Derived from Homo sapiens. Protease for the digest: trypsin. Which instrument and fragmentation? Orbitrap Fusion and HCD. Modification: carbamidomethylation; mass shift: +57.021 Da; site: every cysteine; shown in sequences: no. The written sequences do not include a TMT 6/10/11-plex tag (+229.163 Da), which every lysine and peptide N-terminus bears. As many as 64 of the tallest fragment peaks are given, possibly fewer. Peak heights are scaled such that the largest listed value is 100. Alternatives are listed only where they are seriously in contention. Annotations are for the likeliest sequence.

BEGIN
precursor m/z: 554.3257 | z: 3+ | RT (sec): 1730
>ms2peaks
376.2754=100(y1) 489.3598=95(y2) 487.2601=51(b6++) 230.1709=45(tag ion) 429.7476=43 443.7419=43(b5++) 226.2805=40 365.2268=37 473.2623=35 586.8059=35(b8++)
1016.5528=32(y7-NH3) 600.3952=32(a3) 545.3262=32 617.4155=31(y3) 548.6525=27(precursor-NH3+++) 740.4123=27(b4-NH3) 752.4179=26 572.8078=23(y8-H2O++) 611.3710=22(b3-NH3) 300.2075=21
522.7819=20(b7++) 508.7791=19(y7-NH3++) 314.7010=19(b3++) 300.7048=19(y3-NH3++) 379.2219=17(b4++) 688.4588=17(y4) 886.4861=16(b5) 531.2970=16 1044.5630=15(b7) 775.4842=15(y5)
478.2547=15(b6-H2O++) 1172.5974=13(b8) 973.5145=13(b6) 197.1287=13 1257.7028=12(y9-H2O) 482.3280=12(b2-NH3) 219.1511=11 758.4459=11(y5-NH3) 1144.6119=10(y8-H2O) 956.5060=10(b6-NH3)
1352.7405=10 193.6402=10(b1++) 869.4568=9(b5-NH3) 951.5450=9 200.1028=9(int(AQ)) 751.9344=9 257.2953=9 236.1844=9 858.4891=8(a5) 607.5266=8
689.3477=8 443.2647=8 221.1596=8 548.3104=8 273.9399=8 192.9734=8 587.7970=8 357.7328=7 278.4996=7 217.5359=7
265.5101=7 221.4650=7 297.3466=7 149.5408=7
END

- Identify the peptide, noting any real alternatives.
  RLEEESAQLK
Match confidence: secure
Could also be: none found

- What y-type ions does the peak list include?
  y1, y2, y3, y4 and y5.

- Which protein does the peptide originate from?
  Rab GTPase-activating protein 1 (RABGAP1, Q9Y3P9), residues 904 to 913.

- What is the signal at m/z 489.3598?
  Peak at m/z 489.3598, assigned y2: the last 2 residues (LK), charge 1+.